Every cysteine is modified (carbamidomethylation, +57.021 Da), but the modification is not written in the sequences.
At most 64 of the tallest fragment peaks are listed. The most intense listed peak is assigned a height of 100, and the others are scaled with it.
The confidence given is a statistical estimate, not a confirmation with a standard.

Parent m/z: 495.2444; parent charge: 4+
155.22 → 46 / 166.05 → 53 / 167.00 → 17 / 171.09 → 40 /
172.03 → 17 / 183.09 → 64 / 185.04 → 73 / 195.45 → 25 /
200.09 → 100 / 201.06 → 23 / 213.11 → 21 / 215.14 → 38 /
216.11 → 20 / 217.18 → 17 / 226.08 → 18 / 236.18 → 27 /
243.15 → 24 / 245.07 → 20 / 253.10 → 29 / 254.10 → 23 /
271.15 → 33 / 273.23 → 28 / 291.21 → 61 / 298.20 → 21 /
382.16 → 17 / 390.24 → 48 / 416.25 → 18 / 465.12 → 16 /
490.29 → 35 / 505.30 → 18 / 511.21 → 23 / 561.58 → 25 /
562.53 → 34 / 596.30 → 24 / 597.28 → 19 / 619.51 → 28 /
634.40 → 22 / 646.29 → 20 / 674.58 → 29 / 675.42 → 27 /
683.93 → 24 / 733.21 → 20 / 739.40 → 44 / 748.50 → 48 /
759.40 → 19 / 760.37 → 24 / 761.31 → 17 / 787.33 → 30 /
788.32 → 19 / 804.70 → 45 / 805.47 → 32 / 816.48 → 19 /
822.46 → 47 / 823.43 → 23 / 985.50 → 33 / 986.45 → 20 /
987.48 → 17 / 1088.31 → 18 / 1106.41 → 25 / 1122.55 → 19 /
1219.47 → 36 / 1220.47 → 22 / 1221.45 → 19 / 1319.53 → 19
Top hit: AQAVLEEDHYGMEDVK(+8)K(+8)
Posterior probability: 0.99
Other contenders: none found
Theoretical neutral mass: 1976.9484 Da | Mass error: +0.0 ppm | Share of listed intensity explained: 40% | Protein: Lon protease homolog, mitochondrial (LONP1, P36776) | Protein positions: 483-499 | Observed mass: 1976.948 Da | Order not fixed by the main ion series: A1-Q2, G11-M12
Assigned peaks:
155.22 → 46 <y1> / 166.05 → 53 <unassigned> / 167.00 → 17 <unassigned> / 171.09 → 40 <unassigned> /
172.03 → 17 <unassigned> / 183.09 → 64 <b2-NH3> / 185.04 → 73 <unassigned> / 195.45 → 25 <unassigned> /
200.09 → 100 <b2> / 201.06 → 23 <unassigned> / 213.11 → 21 <unassigned> / 215.14 → 38 <unassigned> /
216.11 → 20 <unassigned> / 217.18 → 17 <unassigned> / 226.08 → 18 <unassigned> / 236.18 → 27 <unassigned> /
243.15 → 24 <a3> / 245.07 → 20 <unassigned> / 253.10 → 29 <b3-H2O or y4++> / 254.10 → 23 <unassigned> /
271.15 → 33 <b3> / 273.23 → 28 <y2-H2O> / 291.21 → 61 <y2> / 298.20 → 21 <unassigned> /
382.16 → 17 <unassigned> / 390.24 → 48 <y3> / 416.25 → 18 <unassigned> / 465.12 → 16 <unassigned> /
490.29 → 35 <unassigned> / 505.30 → 18 <y4> / 511.21 → 23 <unassigned> / 561.58 → 25 <unassigned> /
562.53 → 34 <unassigned> / 596.30 → 24 <unassigned> / 597.28 → 19 <unassigned> / 619.51 → 28 <y10++> /
634.40 → 22 <y5> / 646.29 → 20 <unassigned> / 674.58 → 29 <unassigned> / 675.42 → 27 <unassigned> /
683.93 → 24 <y11++> / 733.21 → 20 <unassigned> / 739.40 → 44 <unassigned> / 748.50 → 48 <y12++> /
759.40 → 19 <unassigned> / 760.37 → 24 <unassigned> / 761.31 → 17 <unassigned> / 787.33 → 30 <unassigned> /
788.32 → 19 <unassigned> / 804.70 → 45 <y13++> / 805.47 → 32 <unassigned> / 816.48 → 19 <unassigned> /
822.46 → 47 <y7> / 823.43 → 23 <y7 iso1> / 985.50 → 33 <y8> / 986.45 → 20 <y8 iso1> /
987.48 → 17 <unassigned> / 1088.31 → 18 <unassigned> / 1106.41 → 25 <unassigned> / 1122.55 → 19 <y9> /
1219.47 → 36 <unassigned> / 1220.47 → 22 <unassigned> / 1221.45 → 19 <unassigned> / 1319.53 → 19 <unassigned>

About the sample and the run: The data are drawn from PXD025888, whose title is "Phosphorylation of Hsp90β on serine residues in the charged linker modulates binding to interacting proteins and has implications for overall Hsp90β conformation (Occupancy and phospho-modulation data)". The sample was taken from Homo sapiens. Acquisition was done on Orbitrap Fusion. Fragment tolerance: 0.5 m/z.